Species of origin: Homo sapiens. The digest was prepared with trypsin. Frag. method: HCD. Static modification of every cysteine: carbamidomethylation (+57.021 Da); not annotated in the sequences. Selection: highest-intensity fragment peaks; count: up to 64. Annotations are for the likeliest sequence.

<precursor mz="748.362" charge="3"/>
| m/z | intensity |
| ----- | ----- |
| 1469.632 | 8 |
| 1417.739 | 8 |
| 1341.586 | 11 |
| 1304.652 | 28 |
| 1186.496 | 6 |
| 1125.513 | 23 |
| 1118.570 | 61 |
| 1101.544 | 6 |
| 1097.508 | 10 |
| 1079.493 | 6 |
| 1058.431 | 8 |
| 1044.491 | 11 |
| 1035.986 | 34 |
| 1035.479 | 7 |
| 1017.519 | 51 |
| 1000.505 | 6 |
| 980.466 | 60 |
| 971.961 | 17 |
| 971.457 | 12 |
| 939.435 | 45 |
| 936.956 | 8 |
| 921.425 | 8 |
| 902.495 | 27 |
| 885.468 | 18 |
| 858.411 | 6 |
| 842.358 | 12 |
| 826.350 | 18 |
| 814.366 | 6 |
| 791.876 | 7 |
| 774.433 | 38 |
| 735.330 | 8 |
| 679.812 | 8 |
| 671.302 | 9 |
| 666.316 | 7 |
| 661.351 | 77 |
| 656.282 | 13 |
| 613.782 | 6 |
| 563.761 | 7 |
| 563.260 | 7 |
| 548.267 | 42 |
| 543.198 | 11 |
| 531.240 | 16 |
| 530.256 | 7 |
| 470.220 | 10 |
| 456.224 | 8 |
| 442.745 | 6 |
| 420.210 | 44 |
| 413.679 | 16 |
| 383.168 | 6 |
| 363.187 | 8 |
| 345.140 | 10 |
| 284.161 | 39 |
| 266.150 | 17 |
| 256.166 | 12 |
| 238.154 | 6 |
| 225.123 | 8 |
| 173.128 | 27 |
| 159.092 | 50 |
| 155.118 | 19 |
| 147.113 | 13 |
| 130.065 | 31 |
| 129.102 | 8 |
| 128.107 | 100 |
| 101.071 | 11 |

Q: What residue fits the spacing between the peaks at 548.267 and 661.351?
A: The match is leucine or isoleucine (L/I): gap 113.084, residue mass 113.084.

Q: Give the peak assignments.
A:
mz,ion
147.113,y1+
363.187,y3+
420.210,y4+
548.267,y5+
661.351,y6+
774.433,y7+
902.495,y8+
1017.519,y9+
1118.570,y10+
1304.652,y11+
1417.739,y12+
936.956,y16++
980.466,y17++
1044.491,y18++
284.161,b2+
666.316,b6+
826.350,b7+
413.679,b7++
939.435,b8+
470.220,b8++
1125.513,b9+
563.260,b9++
613.782,b10++
1341.586,b11+
671.302,b11++
1469.632,b12+
735.330,b12++
791.876,b13++
129.102,y1-H2O+
530.256,y5-H2O+
531.240,y5-NH3+
885.468,y8-NH3+
442.745,y8-H2O++
1000.505,y9-NH3+
1101.544,y10-NH3+
971.457,y17-H2O++
971.961,y17-NH3++
1035.479,y18-H2O++
1035.986,y18-NH3++
266.150,b2-H2O+
921.425,b8-H2O+
128.107,a1+
256.166,a2+
345.140,internal TDQ
383.168,internal SGTH
101.071,immonium Q
159.092,immonium W
563.761,b9++ isotope

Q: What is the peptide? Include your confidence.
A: (ac)-LQSGTHCLWTDQLLQGSEK
Conf.: 0.99
Could also be: none

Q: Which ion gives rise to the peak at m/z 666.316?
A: That's b6+ at m/z 666.316, in other words the first 6 residues (LQSGTH), charge 1+.

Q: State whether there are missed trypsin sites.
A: No missed cleavages.